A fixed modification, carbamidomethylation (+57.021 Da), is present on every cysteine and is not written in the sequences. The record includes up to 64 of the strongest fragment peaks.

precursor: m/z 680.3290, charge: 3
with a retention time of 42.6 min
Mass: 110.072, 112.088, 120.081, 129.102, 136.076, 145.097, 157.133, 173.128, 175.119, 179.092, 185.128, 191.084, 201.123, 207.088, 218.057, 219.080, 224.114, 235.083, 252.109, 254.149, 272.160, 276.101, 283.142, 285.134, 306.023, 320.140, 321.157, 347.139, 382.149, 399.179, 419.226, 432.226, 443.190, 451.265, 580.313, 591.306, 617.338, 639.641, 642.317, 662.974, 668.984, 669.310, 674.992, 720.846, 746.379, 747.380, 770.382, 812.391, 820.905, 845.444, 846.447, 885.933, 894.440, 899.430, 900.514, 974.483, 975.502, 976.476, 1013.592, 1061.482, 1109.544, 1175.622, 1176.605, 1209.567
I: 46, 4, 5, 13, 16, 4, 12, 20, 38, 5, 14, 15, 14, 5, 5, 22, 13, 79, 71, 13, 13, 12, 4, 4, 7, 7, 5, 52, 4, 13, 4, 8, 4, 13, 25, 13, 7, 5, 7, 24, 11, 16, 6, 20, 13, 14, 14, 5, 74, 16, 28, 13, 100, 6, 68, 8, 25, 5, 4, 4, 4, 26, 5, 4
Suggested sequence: NHFTVAQNERFDEIYR (fairly high)
Mods: none
Elemental formula: C90H131N27O28
Theoretical neutral mass: 2037.9657 Da
Precursor mass error: -0.3 ppm
Backbone bonds with an ion: 8 of 15
Order taken from the database: A6-D12, I14-Y15
Labelled peaks: Imm-H 110.072, Imm-R-NH3 112.088, Imm-F 120.081, Imm-Y 136.076, int. TV-CO 173.128, y1 175.119, b3-H2O²⁺ 191.084, int. TV 201.123, a2 224.114, b2-NH3 235.083, b2 252.109, int. TVA-H2O 254.149, int. TVA 272.160, int. HF 285.134, y2-NH3 321.157, b3-NH3 382.149, b3 399.179, int. FTVA 419.226, int. AQNE 443.190, y3 451.265, y4 580.313, y15³⁺ 642.317, y11²⁺ 720.846, y12²⁺ 770.382, y13-NH3²⁺ 812.391, y13²⁺ 820.905, y14-NH3²⁺ 885.933, y14²⁺ 894.440, y8-H2O 1109.544

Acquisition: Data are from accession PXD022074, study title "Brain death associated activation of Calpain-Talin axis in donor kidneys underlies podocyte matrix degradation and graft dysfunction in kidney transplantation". Origin (species): Homo sapiens. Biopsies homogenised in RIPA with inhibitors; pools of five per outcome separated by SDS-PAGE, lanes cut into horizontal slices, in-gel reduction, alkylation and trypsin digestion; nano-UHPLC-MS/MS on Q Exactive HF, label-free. Conditions of this sample: run type: fraction series; material: kidney cortex biopsy, pooled; fraction: gel slice 16. Proteolysis was carried out with trypsin. Measurements were performed with Q Exactive HF as the instrument.